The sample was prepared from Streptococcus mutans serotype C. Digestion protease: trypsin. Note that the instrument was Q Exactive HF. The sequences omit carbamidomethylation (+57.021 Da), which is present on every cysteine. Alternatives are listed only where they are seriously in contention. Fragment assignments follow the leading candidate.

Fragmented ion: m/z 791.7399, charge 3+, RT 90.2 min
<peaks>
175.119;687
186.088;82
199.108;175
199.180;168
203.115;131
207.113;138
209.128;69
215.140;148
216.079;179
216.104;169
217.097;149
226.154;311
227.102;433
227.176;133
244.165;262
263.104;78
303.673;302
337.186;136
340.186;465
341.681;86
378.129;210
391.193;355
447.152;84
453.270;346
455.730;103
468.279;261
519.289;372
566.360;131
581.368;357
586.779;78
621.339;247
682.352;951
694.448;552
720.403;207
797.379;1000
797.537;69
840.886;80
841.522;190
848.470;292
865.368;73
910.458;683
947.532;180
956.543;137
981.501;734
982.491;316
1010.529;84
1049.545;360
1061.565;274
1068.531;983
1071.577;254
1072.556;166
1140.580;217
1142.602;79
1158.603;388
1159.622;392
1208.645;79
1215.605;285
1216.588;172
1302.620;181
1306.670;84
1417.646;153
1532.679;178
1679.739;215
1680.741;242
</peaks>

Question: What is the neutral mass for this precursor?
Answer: 2372.198 Da; that is (m/z − 1.00728) times 3.

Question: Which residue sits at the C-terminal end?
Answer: R (arginine).

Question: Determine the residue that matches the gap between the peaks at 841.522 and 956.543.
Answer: The two peaks differ by 115.021; this matches aspartate (D), residue mass 115.027.

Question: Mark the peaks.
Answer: y1 +R at 175.119, y3 +TD at 391.193, y4 +K at 519.289, y5 +Y at 682.352, y5^2 at 341.681, y6 +D at 797.379, y7 +L at 910.458, y7^2 at 455.730, y8 +A at 981.501, y9 +S at 1068.531, y10 +F at 1215.605, y11 +S at 1302.620, y12 +D at 1417.646, y13 +D at 1532.679, y14 +F at 1679.739, b2 +KP at 226.154, b4 +EI at 468.279, b5 +L at 581.368, b6 +I at 694.448, b7 +F at 841.522, b8 +D at 956.543, b9 +D at 1071.577, b10 +S at 1158.603, b2-NH3 at 209.128, b3-H2O at 337.186, b10-H2O at 1140.580, internal PE-CO at 199.108, internal IL-CO at 199.180, internal PE at 227.102, internal IL at 227.176, internal FD at 263.104, internal PEI at 340.186, internal FDD at 378.129, internal PEIL at 453.270, y14 13C at 1680.741

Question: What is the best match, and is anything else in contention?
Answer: KPEILIFDDSFSALDYKTDR [99%]

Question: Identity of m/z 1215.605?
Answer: The ion y10 gives the peak at m/z 1215.605; it corresponds to the last 10 residues (FSALDYKTDR), charge 1+.

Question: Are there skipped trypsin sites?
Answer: 1; cleavage was missed after K17.